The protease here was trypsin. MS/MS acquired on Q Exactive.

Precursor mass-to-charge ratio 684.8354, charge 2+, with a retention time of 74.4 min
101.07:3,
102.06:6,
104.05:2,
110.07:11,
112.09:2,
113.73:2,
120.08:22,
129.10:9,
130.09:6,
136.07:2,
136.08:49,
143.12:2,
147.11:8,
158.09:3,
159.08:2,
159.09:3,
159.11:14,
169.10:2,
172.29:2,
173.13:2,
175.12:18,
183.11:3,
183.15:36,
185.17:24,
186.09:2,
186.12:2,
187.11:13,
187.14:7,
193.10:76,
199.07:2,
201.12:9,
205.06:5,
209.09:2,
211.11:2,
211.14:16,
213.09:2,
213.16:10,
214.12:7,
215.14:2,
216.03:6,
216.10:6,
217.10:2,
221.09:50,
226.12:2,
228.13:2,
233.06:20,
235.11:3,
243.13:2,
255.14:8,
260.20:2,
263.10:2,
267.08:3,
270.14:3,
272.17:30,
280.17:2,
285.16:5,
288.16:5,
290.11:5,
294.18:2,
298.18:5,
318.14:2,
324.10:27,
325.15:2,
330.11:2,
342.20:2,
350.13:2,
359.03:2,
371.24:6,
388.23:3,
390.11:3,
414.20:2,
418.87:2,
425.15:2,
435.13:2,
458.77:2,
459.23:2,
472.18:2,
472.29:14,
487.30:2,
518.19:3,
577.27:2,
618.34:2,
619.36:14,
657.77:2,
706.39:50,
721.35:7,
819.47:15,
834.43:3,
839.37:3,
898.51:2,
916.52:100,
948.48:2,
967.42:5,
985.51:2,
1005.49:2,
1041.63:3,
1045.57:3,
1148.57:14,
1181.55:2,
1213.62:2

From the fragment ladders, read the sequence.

Taking the precursor at m/z 684.8354 with its charge of 2+, we get a neutral mass of 1367.656 Da.

y series, C-terminal end first, starting from the mass of water plus a proton (19.018):
y1 175.12: +156.10 = R
y2 272.17: +97.05 = P
y3 371.24: +99.07 = V
y4 472.29: +101.05 = T
y5 619.36: +147.07 = F
y6 706.39: +87.03 = S
y7 819.47: +113.08 = L/I
y8 916.52: +97.05 = P
y9 1045.57: +129.05 = E
y10 1148.57: +103.00 = C
Whole peptide (MH+) minus the last y ion: 220.09 = a gap that may be G + Y (this step gives no order)

From a start of one proton (1.007), the b ions read from the N-terminal end:
b2 221.09: +220.08 = a gap that may be G + Y (this step gives no order)
b3 324.10: +103.01 = C

The steps fix [220.08]CEPLSFTVPR, where a mass stands for residues that they leave open. Leu and Ile weigh the same, so both are written L.

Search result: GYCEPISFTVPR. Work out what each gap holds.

The gap of 220.08 is GY, calculated 220.085.
Its calculated mass is 1367.654 Da, and the precursor gives 1367.656.

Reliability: firm, 99%
Peak annotations: imm E 102.06; imm R-NH3 112.09; imm F 120.08; imm Y 136.08; y1-NH3 158.09; int. IS-CO 173.13; y1 175.12; int. IS-H2O 183.11; int. PI-CO 183.15; a2 193.10; int. IS 201.12; int. CE-CO 205.06; int. PI 211.14; int. SF-H2O 217.10; b2 221.09; int. CE 233.06; int. SF 235.11; y2-NH3 255.14; int. YC 267.08; y2 272.17; int. PIS-H2O 280.17; int. PIS 298.18; b3 324.10; int. CEP 330.11; y3 371.24; b4-H2O 435.13; y8^2 458.77; y4 472.29; y5 619.36; y6 706.39; y7 819.47; y8-H2O 898.51; y8 916.52; y9 1045.57; y10 1148.57